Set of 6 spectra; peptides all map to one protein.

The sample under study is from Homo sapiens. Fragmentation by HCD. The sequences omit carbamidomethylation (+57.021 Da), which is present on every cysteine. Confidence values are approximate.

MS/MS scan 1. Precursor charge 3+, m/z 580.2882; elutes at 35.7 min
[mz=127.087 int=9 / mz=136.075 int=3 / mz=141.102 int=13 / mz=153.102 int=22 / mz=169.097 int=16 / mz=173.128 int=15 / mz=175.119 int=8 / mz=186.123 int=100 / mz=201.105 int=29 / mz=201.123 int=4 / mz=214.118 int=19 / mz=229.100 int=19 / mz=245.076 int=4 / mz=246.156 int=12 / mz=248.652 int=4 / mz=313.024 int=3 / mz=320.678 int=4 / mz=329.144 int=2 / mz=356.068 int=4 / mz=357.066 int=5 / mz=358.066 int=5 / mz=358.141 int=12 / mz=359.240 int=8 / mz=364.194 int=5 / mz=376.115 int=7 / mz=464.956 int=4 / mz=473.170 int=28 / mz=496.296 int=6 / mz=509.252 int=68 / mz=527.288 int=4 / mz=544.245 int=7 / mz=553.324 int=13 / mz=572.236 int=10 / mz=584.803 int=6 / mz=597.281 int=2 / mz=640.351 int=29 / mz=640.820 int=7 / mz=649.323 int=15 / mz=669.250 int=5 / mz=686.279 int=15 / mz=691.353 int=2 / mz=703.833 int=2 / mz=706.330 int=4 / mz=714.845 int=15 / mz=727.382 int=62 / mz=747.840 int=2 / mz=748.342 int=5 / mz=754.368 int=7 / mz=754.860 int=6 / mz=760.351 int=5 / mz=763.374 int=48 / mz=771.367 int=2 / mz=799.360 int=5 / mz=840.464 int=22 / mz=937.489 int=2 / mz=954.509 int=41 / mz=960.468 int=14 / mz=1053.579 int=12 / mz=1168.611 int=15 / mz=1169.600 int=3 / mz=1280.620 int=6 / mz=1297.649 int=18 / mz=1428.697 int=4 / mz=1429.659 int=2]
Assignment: NVPMEDVNLSSGHIAR - confident
Matched peaks: 186.123 [a2]; 509.252 [y14+++]; 727.382 [y7]; 763.374 [y14++]; 954.509 [y9]; 201.105 [internal-PM-CO]; 640.351 [y6]; 473.170 [internal-PMED]; 840.464 [y8]; 229.100 [internal-PM]; 214.118 [b2]; 1297.649 [y12]; 1168.611 [y11]; 686.279 [b6]; 173.128 [internal-LS-CO]; 714.845 [y13++]; 649.323 [y12++]; 553.324 [y5]; 358.141 [internal-PME]; 1053.579 [y10]; 246.156 [y2]; 572.236 [internal-PMEDV]; 359.240 [y3]; 175.119 [y1]; 640.820 [y12-NH3++]; 754.368 [y14-H2O++]; 376.115 [internal-MED]; 754.860 [y14-NH3++]; 496.296 [y4]; 584.803 [y11++]; 1280.620 [y12-NH3]; 669.250 [b6-NH3]; 364.194 [y7++]; 527.288 [y10++]; 201.123 [internal-LS]; 320.678 [y6++]; 248.652 [y4++]; 706.330 [y13-NH3++]; 245.076 [internal-ED]; 1428.697 [y13]; 329.144 [internal-DVN]; 937.489 [y9-NH3]

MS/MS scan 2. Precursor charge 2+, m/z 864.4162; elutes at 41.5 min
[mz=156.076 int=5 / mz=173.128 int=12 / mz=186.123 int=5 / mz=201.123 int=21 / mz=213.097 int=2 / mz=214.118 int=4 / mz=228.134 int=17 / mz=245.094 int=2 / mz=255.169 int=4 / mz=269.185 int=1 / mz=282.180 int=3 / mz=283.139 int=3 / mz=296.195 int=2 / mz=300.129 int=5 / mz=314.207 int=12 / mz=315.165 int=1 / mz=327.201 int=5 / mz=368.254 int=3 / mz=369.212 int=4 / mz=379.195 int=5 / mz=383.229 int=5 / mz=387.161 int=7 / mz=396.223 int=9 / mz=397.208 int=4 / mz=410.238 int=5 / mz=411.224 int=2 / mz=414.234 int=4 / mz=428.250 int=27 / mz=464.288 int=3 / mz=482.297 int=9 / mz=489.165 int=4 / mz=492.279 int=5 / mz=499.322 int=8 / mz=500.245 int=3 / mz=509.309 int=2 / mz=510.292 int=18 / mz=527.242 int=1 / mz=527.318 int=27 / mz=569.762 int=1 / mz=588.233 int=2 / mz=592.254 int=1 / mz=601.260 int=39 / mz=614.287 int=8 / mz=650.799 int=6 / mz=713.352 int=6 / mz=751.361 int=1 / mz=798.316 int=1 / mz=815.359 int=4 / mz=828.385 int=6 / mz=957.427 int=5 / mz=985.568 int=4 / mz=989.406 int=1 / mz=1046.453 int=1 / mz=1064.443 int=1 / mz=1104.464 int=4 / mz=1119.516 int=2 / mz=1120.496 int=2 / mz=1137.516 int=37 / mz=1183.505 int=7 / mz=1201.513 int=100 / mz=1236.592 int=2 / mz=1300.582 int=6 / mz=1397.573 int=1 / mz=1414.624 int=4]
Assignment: SLLNVPM[Oxidation]EDVNLSSGH - confident
Matched peaks: 1201.513 [y11]; 601.260 [y11++]; 1137.516 [y11-CH4SO]; 527.318 [b5]; 428.250 [b4]; 201.123 [b2]; 510.292 [b5-NH3]; 228.134 [internal-LN]; 314.207 [b3]; 173.128 [a2]; 499.322 [a5]; 614.287 [y6]; 387.161 [y4]; 1183.505 [y11-H2O]; 1300.582 [y12]; 650.799 [y12++]; 713.352 [y7]; 828.385 [y8]; 957.427 [y9]; 327.201 [internal-LNV]; 300.129 [y3]; 410.238 [b4-H2O]; 156.076 [y1]; 186.123 [internal-NV-CO]; 214.118 [internal-NV]; 489.165 [internal-PM[Oxidation]ED]; 1104.464 [y10]; 1414.624 [y13]; 414.234 [internal-VNLS]; 500.245 [y5]; 509.309 [b5-H2O]; 213.097 [y2]; 296.195 [b3-H2O]; 588.233 [internal-PM[Oxidation]EDV]; 245.094 [internal-PM[Oxidation]]; 411.224 [b4-NH3]; 315.165 [internal-NLS]; 592.254 [y11-H2O++]

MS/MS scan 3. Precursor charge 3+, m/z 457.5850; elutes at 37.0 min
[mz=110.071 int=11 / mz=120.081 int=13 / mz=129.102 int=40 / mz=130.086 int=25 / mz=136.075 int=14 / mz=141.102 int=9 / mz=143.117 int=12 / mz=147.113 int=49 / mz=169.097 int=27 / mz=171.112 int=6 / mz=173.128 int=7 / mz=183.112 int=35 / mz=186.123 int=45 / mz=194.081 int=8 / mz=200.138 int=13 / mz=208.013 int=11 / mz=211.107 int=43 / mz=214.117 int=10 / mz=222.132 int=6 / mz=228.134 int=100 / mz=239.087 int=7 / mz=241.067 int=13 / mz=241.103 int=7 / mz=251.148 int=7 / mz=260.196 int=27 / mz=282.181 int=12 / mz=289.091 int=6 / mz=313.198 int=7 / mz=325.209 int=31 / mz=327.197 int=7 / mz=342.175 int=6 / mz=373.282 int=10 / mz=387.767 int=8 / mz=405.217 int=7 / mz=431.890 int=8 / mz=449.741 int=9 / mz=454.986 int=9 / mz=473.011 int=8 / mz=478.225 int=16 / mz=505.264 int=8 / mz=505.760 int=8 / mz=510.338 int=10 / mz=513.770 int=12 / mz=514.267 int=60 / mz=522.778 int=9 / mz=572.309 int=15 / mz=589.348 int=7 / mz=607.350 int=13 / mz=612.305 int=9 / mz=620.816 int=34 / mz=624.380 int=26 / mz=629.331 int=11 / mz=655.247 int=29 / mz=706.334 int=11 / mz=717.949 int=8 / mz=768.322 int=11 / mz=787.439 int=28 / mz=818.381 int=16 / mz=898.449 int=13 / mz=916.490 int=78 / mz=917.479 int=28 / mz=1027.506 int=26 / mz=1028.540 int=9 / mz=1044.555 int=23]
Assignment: LNVQEYNHLLK - confident
Matched peaks: 228.134 [b2]; 916.490 [y7]; 514.267 [y8-NH3++]; 147.113 [y1]; 186.123 [internal-NV-CO]; 211.107 [b2-NH3]; 129.102 [y1-H2O]; 620.816 [y10-NH3++]; 787.439 [y6]; 260.196 [y2]; 1027.506 [y8-NH3]; 624.380 [y5]; 130.086 [y1-NH3]; 1044.555 [y8]; 572.309 [y9++]; 136.075 [imm(Y)]; 200.138 [a2]; 607.350 [y5-NH3]; 513.770 [y8-H2O++]; 110.071 [imm(H)]; 629.331 [y10++]; 510.338 [y4]; 373.282 [y3]; 214.117 [internal-NV]; 522.778 [y8++]; 449.741 [y7-H2O++]; 327.197 [b3]; 251.148 [internal-HL]; 342.175 [internal-NVQ]

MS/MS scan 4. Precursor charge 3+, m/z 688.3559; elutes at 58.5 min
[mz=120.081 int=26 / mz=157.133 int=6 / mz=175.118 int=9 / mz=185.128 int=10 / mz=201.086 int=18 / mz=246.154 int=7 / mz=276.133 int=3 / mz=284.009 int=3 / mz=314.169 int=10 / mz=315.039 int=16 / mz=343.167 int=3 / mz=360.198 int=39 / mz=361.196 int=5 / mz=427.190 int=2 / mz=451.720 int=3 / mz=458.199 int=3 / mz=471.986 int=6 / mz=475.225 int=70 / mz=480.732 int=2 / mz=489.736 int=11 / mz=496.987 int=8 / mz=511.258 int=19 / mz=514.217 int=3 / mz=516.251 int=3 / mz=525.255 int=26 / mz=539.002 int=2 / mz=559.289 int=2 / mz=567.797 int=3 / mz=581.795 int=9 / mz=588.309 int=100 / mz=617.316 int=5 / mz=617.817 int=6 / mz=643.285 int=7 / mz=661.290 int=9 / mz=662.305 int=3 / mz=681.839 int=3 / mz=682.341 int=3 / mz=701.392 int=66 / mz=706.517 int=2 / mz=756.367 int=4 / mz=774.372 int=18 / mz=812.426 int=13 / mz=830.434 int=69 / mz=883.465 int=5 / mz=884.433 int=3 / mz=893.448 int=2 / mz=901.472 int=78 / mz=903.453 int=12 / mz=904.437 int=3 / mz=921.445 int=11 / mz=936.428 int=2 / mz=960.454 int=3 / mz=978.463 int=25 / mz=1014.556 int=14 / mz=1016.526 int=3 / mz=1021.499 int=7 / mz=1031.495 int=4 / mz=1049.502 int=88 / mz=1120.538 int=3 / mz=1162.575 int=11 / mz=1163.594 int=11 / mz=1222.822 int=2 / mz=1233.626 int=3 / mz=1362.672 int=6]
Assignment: STTHSFLFGALAELLDNAR - confident
Matched peaks: 588.309 [y5]; 1049.502 [b10]; 901.472 [y8]; 475.225 [y4]; 830.434 [y7]; 701.392 [y6]; 360.198 [y3]; 525.255 [b10++]; 120.081 [imm(F)]; 978.463 [b9]; 774.372 [b7]; 201.086 [internal-AE]; 1014.556 [y9]; 812.426 [y7-H2O]; 489.736 [b9++]; 1162.575 [b11]; 921.445 [b8]; 185.128 [internal-AL]; 314.169 [internal-LAE]; 175.118 [y1]; 661.290 [b6]; 581.795 [b11++]; 643.285 [b6-H2O]; 246.154 [y2]; 157.133 [internal-AL-CO]; 1362.672 [b13]; 617.817 [b12++ isotope]; 617.316 [b12++]; 883.465 [y8-H2O]; 1031.495 [b10-H2O]; 756.367 [b7-H2O]; 682.341 [b13++ isotope]; 458.199 [y4-NH3]; 516.251 [b10-H2O++]; 960.454 [b9-H2O]; 681.839 [b13++]; 343.167 [y3-NH3]; 514.217 [b5]; 276.133 [internal-FGA]; 884.433 [y8-NH3]; 1233.626 [b12]; 480.732 [b9-H2O++]; 427.190 [b4]; 893.448 [a8]

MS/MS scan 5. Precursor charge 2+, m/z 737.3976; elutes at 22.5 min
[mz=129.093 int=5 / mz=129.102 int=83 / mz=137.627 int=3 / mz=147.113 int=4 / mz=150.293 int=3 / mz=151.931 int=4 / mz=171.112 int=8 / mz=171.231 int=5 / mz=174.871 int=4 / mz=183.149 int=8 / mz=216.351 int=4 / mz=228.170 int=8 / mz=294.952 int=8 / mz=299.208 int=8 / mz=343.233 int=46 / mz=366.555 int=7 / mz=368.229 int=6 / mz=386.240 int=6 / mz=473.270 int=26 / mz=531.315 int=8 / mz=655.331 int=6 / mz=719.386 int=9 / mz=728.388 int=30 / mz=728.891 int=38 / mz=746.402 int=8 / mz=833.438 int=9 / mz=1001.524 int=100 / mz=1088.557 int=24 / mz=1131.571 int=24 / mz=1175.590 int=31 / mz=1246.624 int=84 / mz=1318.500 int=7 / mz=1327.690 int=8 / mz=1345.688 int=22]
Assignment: KVASSPASSQSTPVK - confident
Matched peaks: 1001.524 [y10]; 1246.624 [y13]; 129.102 [y1-H2O]; 343.233 [y3]; 728.891 [precursor-NH3++]; 1175.590 [y12]; 728.388 [b8]; 473.270 [b5]; 1088.557 [y11]; 1131.571 [b12]; 1345.688 [y14]; 833.438 [y8]; 1327.690 [b14]; 531.315 [y5]; 746.402 [y7]; 171.112 [internal-VA]; 228.170 [b2]; 299.208 [b3]; 655.331 [b14-H2O++]; 386.240 [b4]; 368.229 [b4-H2O]; 147.113 [y1]

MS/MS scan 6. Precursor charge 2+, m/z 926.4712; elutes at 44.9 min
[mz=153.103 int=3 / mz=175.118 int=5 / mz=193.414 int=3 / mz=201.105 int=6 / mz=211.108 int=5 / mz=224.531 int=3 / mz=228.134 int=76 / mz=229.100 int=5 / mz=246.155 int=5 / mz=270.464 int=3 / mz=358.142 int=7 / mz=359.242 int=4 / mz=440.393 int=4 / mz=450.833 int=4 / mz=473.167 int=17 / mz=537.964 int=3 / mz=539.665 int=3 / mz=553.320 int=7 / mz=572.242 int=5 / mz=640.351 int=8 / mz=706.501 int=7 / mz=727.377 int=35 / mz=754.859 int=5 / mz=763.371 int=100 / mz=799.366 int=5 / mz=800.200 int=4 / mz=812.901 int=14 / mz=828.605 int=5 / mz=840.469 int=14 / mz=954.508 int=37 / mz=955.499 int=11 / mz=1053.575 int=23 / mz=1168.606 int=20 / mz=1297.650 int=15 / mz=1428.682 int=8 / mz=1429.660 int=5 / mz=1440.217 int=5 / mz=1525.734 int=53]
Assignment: LNVPMEDVNLSSGHIAR - confident
Matched peaks: 763.371 [y14++]; 228.134 [b2]; 1525.734 [y14]; 954.508 [y9]; 727.377 [y7]; 1053.575 [y10]; 1168.606 [y11]; 473.167 [internal-PMED]; 1297.650 [y12]; 812.901 [y15++]; 840.469 [y8]; 1428.682 [y13]; 640.351 [y6]; 553.320 [y5]; 358.142 [internal-PME]; 201.105 [internal-PM-CO]; 175.118 [y1]; 754.859 [y14-NH3++]; 211.108 [b2-NH3]; 229.100 [internal-PM]; 799.366 [b7]; 246.155 [y2]; 359.242 [y3]

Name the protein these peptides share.
MORC family CW-type zinc finger protein 1 (MORC1, Q86VD1).

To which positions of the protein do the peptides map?
STTHSFLFGALAELLDNAR (22-40), LNVQEYNHLLK (418-428), SLLNVPMEDVNLSSGH (775-790), LNVPMEDVNLSSGHIAR (777-793), NVPMEDVNLSSGHIAR (778-793), KVASSPASSQSTPVK (801-815).

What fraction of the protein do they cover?
64 of 984 residues (7%).